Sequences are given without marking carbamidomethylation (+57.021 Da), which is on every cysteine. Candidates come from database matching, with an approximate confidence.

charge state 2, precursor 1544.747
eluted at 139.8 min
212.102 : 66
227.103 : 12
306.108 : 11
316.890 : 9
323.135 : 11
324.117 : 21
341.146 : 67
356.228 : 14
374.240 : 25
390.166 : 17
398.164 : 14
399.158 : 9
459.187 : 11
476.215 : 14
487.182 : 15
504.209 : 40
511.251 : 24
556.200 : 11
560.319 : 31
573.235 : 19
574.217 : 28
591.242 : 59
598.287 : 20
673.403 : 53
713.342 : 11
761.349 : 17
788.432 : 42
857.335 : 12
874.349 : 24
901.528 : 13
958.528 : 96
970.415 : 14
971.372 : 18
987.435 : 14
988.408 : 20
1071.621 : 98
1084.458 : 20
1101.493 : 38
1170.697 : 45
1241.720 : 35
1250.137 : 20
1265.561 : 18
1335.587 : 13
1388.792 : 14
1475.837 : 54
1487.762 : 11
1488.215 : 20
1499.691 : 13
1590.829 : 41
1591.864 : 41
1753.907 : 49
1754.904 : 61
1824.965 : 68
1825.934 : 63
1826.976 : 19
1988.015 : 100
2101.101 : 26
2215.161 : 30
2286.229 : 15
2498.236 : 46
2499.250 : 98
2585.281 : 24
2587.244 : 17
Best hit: NPEYSPDANIYAYDSFAVLGLDLWQVK [very strong]
Mods: none
Chemical formula: C144H206N32O44
Explained intensity: 82%
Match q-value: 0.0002
Peptide ends: one end was not made by the enzyme
Fragment ions: 212.102 [b2]; 227.103 [internal PE]; 323.135 [b3-H2O]; 324.117 [b3-NH3]; 341.146 [b3]; 356.228 [y3-H2O]; 374.240 [y3]; 390.166 [internal PEY]; 398.164 [internal PDAN]; 476.215 [a4]; 487.182 [b4-NH3]; 504.209 [b4]; 511.251 [internal PDANI]; 560.319 [y4]; 573.235 [b5-H2O]; 574.217 [b5-NH3]; 591.242 [b5]; 673.403 [y5]; 788.432 [y6]; 857.335 [b8-NH3]; 874.349 [b8]; 901.528 [y7]; 958.528 [y8]; 971.372 [b9-NH3]; 988.408 [b9]; 1071.621 [y9]; 1084.458 [b10-NH3]; 1101.493 [b10]; 1170.697 [y10]; 1241.720 [y11]; 1335.587 [b12]; 1388.792 [y12]; 1475.837 [y13]; 1590.829 [y14]; 1753.907 [y15]; 1754.904 [y15 13C]; 1824.965 [y16]; 1988.015 [y17]; 2101.101 [y18]; 2215.161 [y19]; 2498.236 [y22]; 2499.250 [y22 13C]; 2585.281 [y23]

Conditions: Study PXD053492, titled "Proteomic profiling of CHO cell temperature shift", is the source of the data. Sample species: Cricetulus griseus. Recorded for this sample: strain: CHO-K1 (monoclonal antibody producing); material: cells; medium: SFM-II; treatment: 37 °C (no shift). The digestion used trypsin. For these measurements the instrument was Orbitrap Eclipse and fragmentation was done by HCD.